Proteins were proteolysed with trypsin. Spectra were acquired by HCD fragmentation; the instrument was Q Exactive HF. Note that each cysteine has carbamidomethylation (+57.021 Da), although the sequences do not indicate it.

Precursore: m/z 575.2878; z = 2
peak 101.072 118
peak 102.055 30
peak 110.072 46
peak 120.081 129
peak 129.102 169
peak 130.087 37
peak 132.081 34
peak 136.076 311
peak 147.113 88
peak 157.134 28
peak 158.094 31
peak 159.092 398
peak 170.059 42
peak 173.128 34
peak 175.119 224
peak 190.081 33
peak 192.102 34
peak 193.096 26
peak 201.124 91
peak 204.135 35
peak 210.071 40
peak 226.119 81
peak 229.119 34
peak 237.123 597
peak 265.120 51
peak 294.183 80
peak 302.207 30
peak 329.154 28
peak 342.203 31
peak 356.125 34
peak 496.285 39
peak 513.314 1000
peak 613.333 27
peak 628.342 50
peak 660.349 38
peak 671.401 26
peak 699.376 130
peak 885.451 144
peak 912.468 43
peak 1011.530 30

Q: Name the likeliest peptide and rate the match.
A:
  TYWADPQLR, 99%

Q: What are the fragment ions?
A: y4 at 513.314; a2 at 237.123; immonium W at 159.092; immonium Y at 136.076; y1 at 175.119; y7 at 885.451; y6 at 699.376; immonium Q at 101.072; internal PQ at 226.119; b2 at 265.120; y5 at 628.342; y4-NH3 at 496.285; y1-NH3 at 158.094

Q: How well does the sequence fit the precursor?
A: Theoretical m/z 575.2880; mass error -0.4 ppm.

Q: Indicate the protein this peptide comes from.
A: 2-hydroxyacid dehydrogenase (PHATRDRAFT_48946, B7G8Z0), residues 46 to 54.

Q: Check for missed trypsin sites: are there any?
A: None were missed.

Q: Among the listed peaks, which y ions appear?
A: y1, y4, y5, y6 and y7.